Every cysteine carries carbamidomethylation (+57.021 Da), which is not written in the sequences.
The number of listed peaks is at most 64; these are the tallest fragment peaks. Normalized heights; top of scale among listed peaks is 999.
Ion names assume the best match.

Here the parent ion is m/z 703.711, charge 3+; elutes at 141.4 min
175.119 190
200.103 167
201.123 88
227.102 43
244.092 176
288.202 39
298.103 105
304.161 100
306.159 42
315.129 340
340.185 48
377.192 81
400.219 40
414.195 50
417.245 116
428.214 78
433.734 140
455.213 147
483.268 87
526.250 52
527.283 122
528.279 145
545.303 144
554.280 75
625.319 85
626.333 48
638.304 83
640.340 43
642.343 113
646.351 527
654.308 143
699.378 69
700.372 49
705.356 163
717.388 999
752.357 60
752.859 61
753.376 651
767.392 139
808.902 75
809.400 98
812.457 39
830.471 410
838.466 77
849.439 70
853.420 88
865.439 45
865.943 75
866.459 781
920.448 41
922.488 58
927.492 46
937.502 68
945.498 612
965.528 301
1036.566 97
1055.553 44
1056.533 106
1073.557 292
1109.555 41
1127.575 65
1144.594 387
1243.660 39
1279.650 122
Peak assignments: 175.119: y1; 304.161: y2; 417.245: y3; 545.303: y4; 646.351: y5; 717.388: y6; 830.471: y7; 945.498: y8; 1073.557: y9; 1144.594: y10; 1243.660: y11; 554.280: b5; 625.319: b6; 753.376: b7; 866.459: b8; 965.528: b9; 1036.566: b10; 1279.650: b12; 400.219: y3-NH3; 528.279: y4-NH3; 699.378: y6-H2O; 812.457: y7-H2O; 927.492: y8-H2O; 1055.553: y9-H2O; 1056.533: y9-NH3; 1127.575: y10-NH3; 849.439: b8-NH3; 838.466: a8; 200.103: int. AQ; 227.102: int. PE; 244.092: int. QD; 315.129: int. DAQ; 340.185: int. PEL; 414.195: int. VAQD; 428.214: int. LDAQ; 455.213: int. PELD; 526.250: int. PELDA; 654.308: int. PELDAQ
Peptide call: VPELDAQLVAQDIATQIER, high, 99%
Formula: C91H153N25O32; Calculated mass: 2108.1113 Da; Share of listed intensity explained: 79%; Bond coverage: 14 of 18; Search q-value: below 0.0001; Protein: Small ribosomal subunit protein uS3 (rpsC, O66437); Residues: 109-127; Order not shown by the fragments: V1-D5

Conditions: Sampled organism(s): Aquifex aeolicus. Experimental condition: strain: VF5; material: cells; medium: SME mineral medium with thiosulfate under H2/CO2; time: late exponential phase; extract: total protein extract (5% SDS), S-Trap digestion. Enzyme: trypsin. Mass spectrometer Q Exactive, fragmentation HCD.